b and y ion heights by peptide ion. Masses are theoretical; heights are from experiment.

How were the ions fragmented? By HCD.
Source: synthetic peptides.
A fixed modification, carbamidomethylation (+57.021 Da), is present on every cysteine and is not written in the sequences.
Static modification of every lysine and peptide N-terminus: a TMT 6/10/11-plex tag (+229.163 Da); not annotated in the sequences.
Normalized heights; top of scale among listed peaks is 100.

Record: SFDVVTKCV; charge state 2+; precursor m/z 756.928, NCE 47
278.117/3 "y2", 317.202/21 "b1", 464.271/8 "b2", 579.298/100 "b3", 635.375/6 "y3", 678.366/26 "b4"
736.422/10 "y4", 777.434/9 "b5", 835.491/4 "y5", 878.482/2 "b6", 934.559/2 "y6"

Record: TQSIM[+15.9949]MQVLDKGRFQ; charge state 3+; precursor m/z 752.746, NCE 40
147.076/20 "y1", 294.145/11 "y2", 331.218/31 "b1", 432.766/100 "y5++", 450.246/6 "y3", 459.276/35 "b2"
490.280/6 "y6++", 507.267/14 "y4", 546.308/67 "b3", 546.822/7 "y7++", 596.356/6 "y8++", 659.393/61 "b4"
660.385/19 "y9++", 725.906/7 "y10++", 806.428/15 "b5", 864.525/32 "y5", 979.552/14 "y6", 982.047/6 "b13++"
1092.636/12 "y7", 1191.705/13 "y8", 1319.763/7 "y9"

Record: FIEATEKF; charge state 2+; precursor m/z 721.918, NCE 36
377.239/100 "b1", 490.323/48 "b2", 523.344/52 "y2", 619.365/78 "b3", 639.379/17 "b7++", 652.387/26 "y3"
690.402/47 "b4", 753.434/34 "y4", 791.450/29 "b5", 824.472/55 "y5", 920.493/39 "b6", 953.514/49 "y6"
1066.598/47 "y7"